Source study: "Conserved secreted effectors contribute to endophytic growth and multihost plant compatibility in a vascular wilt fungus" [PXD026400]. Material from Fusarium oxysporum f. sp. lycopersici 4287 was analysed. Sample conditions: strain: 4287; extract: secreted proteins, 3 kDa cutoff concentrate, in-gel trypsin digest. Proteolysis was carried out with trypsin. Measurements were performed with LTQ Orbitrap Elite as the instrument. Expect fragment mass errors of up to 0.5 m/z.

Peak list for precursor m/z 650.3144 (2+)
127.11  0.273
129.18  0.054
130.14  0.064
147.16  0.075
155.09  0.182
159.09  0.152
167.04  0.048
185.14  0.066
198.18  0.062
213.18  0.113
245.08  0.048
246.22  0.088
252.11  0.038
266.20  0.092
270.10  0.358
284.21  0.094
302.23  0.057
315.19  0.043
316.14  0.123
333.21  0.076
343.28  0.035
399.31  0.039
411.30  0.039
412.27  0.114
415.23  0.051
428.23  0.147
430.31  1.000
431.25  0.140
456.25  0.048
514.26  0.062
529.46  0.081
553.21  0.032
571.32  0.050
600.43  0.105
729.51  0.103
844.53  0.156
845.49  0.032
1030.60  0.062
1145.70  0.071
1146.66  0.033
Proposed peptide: GPDWDEAVPSVK (99%)
Calculated mass: 1298.6143 Da | Matched intensity: 82% | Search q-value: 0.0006 | Measured neutral mass: 1298.614 Da | Residues the ladder does not order: G1-P2
Assignments: 147.16 -> y1; 246.22 -> y2; 333.21 -> y3; 430.31 -> y4; 529.46 -> y5; 600.43 -> y6; 729.51 -> y7; 844.53 -> y8; 1030.60 -> y9; 1145.70 -> y10; 155.09 -> b2; 270.10 -> b3; 456.25 -> b4; 571.32 -> b5; 129.18 -> y1-H2O; 130.14 -> y1-NH3; 315.19 -> y3-H2O; 316.14 -> y3-NH3; 412.27 -> y4-H2O; 252.11 -> b3-H2O; 553.21 -> b5-H2O; 127.11 -> a2; 428.23 -> a4; 159.09 -> imm. W; 431.25 -> y4 M+1; 845.49 -> y8 M+1; 1146.66 -> y10 M+1